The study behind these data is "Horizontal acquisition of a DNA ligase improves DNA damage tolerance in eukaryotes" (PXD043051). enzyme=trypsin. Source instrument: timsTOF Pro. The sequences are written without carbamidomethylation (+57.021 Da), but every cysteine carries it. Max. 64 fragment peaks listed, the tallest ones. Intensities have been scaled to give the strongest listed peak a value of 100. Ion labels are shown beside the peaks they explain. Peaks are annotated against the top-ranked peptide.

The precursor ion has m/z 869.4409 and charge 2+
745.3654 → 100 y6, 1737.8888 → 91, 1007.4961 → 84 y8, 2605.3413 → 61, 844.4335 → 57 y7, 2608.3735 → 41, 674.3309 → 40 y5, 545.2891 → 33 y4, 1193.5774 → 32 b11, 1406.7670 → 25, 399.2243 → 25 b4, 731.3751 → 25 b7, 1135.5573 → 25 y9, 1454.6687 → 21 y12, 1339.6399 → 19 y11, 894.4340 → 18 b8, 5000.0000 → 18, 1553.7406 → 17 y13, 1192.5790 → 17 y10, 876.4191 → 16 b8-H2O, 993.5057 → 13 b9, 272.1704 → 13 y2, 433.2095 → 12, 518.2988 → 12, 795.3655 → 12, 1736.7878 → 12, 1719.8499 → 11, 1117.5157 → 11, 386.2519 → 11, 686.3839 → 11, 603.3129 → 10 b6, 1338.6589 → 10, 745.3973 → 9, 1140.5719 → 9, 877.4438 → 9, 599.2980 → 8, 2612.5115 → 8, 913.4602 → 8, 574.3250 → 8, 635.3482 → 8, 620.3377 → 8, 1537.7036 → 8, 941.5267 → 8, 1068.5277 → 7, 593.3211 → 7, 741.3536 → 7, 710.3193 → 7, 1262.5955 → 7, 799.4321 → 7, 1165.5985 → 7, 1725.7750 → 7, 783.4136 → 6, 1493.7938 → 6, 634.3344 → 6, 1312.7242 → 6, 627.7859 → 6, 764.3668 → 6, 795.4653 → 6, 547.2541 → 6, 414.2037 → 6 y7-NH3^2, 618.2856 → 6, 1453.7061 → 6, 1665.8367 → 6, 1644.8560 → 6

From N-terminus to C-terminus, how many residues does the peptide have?
15 residues in total.

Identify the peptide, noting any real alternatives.
1) ALVDFGQYVAECLPR (high, 99%)